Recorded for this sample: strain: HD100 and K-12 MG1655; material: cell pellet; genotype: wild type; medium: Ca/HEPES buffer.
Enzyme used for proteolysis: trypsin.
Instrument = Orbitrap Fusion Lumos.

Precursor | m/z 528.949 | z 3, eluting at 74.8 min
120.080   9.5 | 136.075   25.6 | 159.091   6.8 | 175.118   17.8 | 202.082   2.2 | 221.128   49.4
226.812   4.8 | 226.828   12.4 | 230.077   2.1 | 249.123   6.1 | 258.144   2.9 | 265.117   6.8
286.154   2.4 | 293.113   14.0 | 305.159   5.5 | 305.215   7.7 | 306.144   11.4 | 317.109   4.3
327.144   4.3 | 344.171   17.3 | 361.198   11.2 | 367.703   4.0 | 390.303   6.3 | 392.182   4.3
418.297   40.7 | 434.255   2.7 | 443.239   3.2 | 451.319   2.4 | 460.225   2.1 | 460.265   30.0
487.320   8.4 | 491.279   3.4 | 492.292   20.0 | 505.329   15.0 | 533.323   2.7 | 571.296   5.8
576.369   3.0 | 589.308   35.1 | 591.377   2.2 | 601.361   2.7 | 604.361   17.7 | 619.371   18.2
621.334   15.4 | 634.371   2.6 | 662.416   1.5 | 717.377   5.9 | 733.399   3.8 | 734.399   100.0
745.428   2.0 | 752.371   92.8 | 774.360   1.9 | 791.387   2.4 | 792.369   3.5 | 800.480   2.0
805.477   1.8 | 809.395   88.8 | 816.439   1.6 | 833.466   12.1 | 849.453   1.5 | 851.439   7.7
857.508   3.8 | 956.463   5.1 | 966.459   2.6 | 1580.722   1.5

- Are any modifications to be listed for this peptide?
  Yes, this peptide carries a TMTpro tag on the N-terminus.

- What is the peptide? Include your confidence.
  [+304.2071]-LSNDVYEVWR, probability 99%

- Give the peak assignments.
  136.075 -> immonium Y; 159.091 -> immonium W; 175.118 -> y1; 202.082 -> int. SN; 230.077 -> int. ND; 265.117 -> int. YE-CO; 286.154 -> y4-H2O²⁺; 293.113 -> int. YE; 305.215 -> cleaved tag; 317.109 -> int. SND; 344.171 -> y2-NH3; 361.198 -> y2; 390.303 -> a1; 392.182 -> int. VYE; 418.297 -> b1; 443.239 -> y3-NH3; 460.265 -> y3; 487.320 -> b2-H2O; 505.329 -> b2; 571.296 -> y4-H2O; 589.308 -> y4; 591.377 -> a3; 601.361 -> b3-H2O; 619.371 -> b3; 717.377 -> b4-NH3; 734.399 -> b4; 752.371 -> y5; 805.477 -> a5; 816.439 -> b5-NH3; 833.466 -> b5; 851.439 -> y6; 966.459 -> y7

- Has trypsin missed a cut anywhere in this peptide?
  None present.

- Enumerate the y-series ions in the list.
  y1, y2, y3, y4, y5, y6 and y7.

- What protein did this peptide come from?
  N-acetyltransferase domain-containing protein (Bd2465, Q6MKD4), residues 21 to 30.